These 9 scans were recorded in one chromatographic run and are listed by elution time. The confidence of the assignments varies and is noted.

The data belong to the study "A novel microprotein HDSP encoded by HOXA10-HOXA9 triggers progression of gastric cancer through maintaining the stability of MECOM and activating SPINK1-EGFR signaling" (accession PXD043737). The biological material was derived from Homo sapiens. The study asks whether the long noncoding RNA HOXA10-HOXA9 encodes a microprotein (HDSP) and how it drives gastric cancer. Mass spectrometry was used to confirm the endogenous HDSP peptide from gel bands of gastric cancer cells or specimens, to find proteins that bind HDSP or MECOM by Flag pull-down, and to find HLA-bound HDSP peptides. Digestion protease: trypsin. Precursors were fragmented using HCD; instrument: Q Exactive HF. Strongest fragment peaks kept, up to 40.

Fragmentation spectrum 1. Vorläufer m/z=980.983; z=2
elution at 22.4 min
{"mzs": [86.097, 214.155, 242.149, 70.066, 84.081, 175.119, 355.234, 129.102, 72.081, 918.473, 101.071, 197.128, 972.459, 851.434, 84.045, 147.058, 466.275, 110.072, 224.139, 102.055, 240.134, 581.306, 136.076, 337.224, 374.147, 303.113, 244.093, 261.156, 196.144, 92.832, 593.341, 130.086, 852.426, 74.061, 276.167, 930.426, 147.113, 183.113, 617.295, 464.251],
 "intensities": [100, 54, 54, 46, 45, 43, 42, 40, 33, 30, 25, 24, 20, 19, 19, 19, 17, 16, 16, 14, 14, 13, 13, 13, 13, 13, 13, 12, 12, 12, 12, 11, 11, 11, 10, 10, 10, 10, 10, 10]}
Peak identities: immonium T 74.06, immonium E-H2O 84.05, immonium K-NH3 84.08, immonium L/I 86.10, a1 101.07, immonium E 102.06, immonium H 110.07, immonium Y 136.08, y1 175.12, a2 214.16, b2-H2O 224.14, b2 242.15, int(C[Propionamide]GA) 303.11, b3-H2O 337.22, b3 355.23, int(C[Propionamide]GAA) 374.15, y3 466.28, y4 581.31, y10++ 617.30, precursor-NH3++ 972.46
ID: QLLC[Propionamide]GAAIGTHEDDKYR
How sure: good, 90%
Molecular formula: C83H133N25O28S; From protein: Inosine-5'-monophosphate dehydrogenase 2 (IMPDH2, P12268)

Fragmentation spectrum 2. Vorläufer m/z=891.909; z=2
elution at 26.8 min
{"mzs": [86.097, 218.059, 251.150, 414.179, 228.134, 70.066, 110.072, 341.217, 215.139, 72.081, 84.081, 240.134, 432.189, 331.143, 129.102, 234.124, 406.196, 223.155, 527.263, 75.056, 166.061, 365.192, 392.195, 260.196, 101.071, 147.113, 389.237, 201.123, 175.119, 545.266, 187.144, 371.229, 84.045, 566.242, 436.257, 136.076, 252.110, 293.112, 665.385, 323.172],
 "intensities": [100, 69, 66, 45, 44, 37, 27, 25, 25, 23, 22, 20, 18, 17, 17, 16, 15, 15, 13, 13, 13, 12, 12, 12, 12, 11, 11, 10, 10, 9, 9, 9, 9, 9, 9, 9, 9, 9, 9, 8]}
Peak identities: immonium V 72.08, immonium K-NH3 84.08, immonium L/I 86.10, y1-H2O 129.10, y1 147.11, y2-NH3 201.12, int(IGG) 228.13, int(TVIG) 371.23, y3 392.20, b5-H2O 527.26, b5 545.27, y4 566.24
ID: GC[Propionamide]ITVIGGGDTATC[Propionamide]C[Propionamide]AK
How sure: good, 90%
Molecular formula: C71H123N21O26S3; From protein: Phosphoglycerate kinase 2 (PGK2, P07205)

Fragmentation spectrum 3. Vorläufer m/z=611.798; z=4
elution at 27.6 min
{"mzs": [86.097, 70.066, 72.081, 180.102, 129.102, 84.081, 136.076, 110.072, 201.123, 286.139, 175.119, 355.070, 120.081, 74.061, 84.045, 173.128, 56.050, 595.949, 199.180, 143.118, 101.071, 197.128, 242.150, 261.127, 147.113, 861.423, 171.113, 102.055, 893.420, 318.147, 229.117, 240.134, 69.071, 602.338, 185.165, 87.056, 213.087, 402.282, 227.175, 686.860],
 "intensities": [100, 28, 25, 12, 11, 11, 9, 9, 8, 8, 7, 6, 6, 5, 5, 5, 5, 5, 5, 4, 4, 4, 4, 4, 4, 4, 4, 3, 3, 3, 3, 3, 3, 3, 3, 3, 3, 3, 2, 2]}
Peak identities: immonium P 70.07, immonium V 72.08, immonium T 74.06, immonium K-NH3 84.08, immonium L/I 86.10, immonium H 110.07, immonium Y 136.08, int(GL-CO) 143.12, int(GL) 171.11, y1 175.12, b2-CH4SO 197.13, int(LD-CO) 201.12, int(PD) 213.09, int(LD) 229.12, b2 261.13, int(GLD) 286.14, b3 318.15, y3 402.28, y16+++ 595.95, y16-CH4SO++ 861.42, y16++ 893.42
ID: IM[Oxidation]GLDLPDGGHLTHGYM[Oxidation]SDVKR
How sure: tentative, 60%
Also possible: another sequence or form, tentative, 40%

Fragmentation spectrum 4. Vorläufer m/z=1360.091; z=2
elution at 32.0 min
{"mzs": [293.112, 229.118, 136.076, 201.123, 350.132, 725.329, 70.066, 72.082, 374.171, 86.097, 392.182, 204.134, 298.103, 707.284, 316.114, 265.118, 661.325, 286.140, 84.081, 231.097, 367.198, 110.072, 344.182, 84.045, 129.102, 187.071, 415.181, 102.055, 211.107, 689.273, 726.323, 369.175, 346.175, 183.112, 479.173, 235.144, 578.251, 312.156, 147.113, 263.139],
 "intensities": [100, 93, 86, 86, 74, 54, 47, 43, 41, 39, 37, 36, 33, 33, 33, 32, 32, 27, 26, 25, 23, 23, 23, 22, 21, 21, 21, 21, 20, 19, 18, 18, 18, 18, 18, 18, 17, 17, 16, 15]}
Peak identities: immonium P 70.07, immonium V 72.08, immonium E-H2O 84.05, immonium K-NH3 84.08, immonium L/I 86.10, a1 102.06, y1-H2O 129.10, immonium Y 136.08, y1 147.11, int(EG) 187.07, a2 201.12, y2 204.13, b2-H2O 211.11, b2 229.12, int(TE) 231.10, int(VY-CO) 235.14, int(VY) 263.14, int(YE-CO) 265.12, int(GEV) 286.14, int(YE) 293.11, int(EGE-H2O) 298.10, int(EGE) 316.11, int(TEL) 344.18, int(YEG) 350.13, y3 367.20, b3-H2O 374.17, b3 392.18, int(EGEV) 415.18, b5 578.25, b6-H2O 689.27, b6 707.28, y7 725.33
ID: EVYEGEVTELTPC[Propionamide]ETENPM[Oxidation]GGYGK
How sure: good, 90%
Molecular formula: C115H175N27O45S2; From protein: RuvB-like 1 (RUVBL1, Q9Y265)

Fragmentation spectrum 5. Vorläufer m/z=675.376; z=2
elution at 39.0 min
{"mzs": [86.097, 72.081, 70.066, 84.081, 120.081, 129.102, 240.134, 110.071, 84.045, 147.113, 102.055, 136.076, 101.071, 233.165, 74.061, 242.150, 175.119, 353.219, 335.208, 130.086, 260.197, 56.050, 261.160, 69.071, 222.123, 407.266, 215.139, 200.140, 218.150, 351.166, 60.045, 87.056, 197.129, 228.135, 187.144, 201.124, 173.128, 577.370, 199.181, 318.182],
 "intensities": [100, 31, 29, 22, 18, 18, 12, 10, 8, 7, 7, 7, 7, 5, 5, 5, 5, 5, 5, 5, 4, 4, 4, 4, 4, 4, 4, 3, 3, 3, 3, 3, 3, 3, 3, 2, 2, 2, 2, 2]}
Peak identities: a1 84.05, immonium K-NH3 84.08, immonium L/I 86.10, immonium Q 101.07, immonium E 102.06, immonium F 120.08, y1-H2O 129.10, y1-NH3 130.09, immonium Y 136.08, y1 147.11, b2-H2O 222.12, int(IF-CO) 233.17, b2 240.13, int(LQ) 242.15, y2 260.20, int(IF) 261.16, int(GIF) 318.18, b3-H2O 335.21, b3 353.22, y3 407.27, y5 577.37
ID: [Gln->pyro-Glu]-QKLQYEGIFIK
How sure: firm, 99%
Molecular formula: C65H100N14O17; From protein: Splicing factor 3A subunit 1 (SF3A1, Q15459)

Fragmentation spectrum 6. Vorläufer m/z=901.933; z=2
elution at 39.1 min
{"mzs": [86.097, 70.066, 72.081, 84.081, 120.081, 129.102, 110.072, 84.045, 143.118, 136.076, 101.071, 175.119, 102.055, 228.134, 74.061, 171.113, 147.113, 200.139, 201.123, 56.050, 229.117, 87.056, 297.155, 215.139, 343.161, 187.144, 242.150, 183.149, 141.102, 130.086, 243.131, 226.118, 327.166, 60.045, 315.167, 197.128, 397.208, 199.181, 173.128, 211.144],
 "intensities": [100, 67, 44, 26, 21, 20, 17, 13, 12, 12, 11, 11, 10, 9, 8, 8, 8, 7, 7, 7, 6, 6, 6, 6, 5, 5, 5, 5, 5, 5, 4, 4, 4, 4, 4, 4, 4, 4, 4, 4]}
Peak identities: immonium S 60.05, immonium V 72.08, immonium T 74.06, immonium K-NH3 84.08, immonium L/I 86.10, immonium N 87.06, y1-H2O 129.10, y1-NH3 130.09, immonium Y 136.08, a2 143.12, y1 147.11, b2 171.11, a3 200.14, int(ID-CO) 201.12, b3 228.13, int(ID) 229.12, a4 315.17, b4 343.16, y3 397.21
ID: AVGDGILC[Propionamide]NTYIDSYK
How sure: good, 90%
Molecular formula: C79H123N19O27S; From protein: Programmed cell death protein 4 (PDCD4, Q53EL6)

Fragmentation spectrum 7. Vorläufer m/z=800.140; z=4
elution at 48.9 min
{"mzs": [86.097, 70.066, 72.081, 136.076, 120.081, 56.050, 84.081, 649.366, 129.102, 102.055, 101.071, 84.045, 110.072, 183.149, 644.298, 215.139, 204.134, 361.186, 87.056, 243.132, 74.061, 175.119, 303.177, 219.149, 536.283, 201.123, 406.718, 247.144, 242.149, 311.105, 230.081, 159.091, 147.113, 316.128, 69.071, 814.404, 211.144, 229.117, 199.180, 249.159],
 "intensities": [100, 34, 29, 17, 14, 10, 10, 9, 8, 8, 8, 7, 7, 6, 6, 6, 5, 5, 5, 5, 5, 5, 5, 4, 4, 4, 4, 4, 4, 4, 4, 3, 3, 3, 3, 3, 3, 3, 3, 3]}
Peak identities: immonium P 70.07, immonium V 72.08, y1++ 74.06, immonium E-H2O 84.05, immonium K-NH3 84.08, immonium L/I 86.10, immonium Q 101.07, immonium E 102.06, immonium H 110.07, immonium F 120.08, y1-H2O 129.10, immonium Y 136.08, y1 147.11, int(PI-CO) 183.15, int(EV-CO) 201.12, y2 204.13, int(PI) 211.14, int(LE-CO) 215.14, int(EV) 229.12, int(QL) 242.15, int(LE) 243.13, int(YM[Oxidation]) 311.11, b7++ 406.72, b5 536.28, b6 649.37
ID: HGLEVIYM[Oxidation]IEPIDEYC[Propionamide]VQQLKEFEGK
How sure: tentative, 60%
Also possible: another sequence or form, tentative, 40%

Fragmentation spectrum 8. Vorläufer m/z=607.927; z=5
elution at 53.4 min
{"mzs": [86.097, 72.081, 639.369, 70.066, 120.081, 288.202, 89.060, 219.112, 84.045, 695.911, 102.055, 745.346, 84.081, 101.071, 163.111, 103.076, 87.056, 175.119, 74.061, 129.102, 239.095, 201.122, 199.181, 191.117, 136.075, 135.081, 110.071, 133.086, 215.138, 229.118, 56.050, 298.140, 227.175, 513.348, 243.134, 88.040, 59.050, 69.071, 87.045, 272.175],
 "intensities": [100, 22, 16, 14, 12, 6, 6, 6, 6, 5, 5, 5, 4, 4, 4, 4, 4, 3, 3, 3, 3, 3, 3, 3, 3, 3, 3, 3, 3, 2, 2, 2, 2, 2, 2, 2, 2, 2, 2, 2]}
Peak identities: immonium P 70.07, immonium T 74.06, immonium E-H2O 84.05, immonium K-NH3 84.08, immonium L/I 86.10, immonium N 87.06, a1 88.04, immonium E 102.06, y1 175.12, int(LL-CO) 199.18, int(LD-CO) 201.12, int(TL) 215.14, int(LL) 227.18, int(LD) 229.12, int(LE) 243.13, y2 288.20, y4 513.35, y11++ 639.37, y12++ 695.91
ID: DGNASGTTLLEALDC[Propionamide]ILPPTRPTDKPLR
How sure: tentative, 60%
Also possible: another sequence or form, tentative, 40%

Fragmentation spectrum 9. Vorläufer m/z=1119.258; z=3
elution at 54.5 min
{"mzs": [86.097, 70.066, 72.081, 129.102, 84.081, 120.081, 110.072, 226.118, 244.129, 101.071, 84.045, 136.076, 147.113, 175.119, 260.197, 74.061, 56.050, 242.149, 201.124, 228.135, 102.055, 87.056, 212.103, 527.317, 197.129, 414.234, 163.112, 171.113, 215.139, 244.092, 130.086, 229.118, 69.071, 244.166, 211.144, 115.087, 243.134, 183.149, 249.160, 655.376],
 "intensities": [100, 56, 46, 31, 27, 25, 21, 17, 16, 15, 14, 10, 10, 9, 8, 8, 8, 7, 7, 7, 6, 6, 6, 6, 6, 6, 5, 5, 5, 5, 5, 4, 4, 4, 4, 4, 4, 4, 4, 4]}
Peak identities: immonium V 72.08, y1++ 74.06, immonium E-H2O 84.05, immonium K-NH3 84.08, immonium L/I 86.10, immonium N 87.06, immonium Q 101.07, immonium E 102.06, immonium F 120.08, y1-H2O 129.10, y1-NH3 130.09, y1 147.11, b2 171.11, int(LD-CO) 201.12, int(IN) 228.14, int(LD) 229.12, int(IQ) 242.15, int(NE) 244.09, int(DK) 244.13, y2 260.20, b4 414.23, b5 527.32, b6 655.38
ID: VADKIQLINNM[Oxidation]LDKVNEM[Oxidation]IIGGGMAFTFLK
How sure: speculative, 25%
Also possible: VADKIQLINNMLDKVNEM[Oxidation]IIGGGM[Oxidation]AFTFLK, speculative, 20%; VADKIQLINNM[Oxidation]LDKVNEMIIGGGM[Oxidation]AFTFLK, speculative, 15%; another sequence or form, tentative, 40%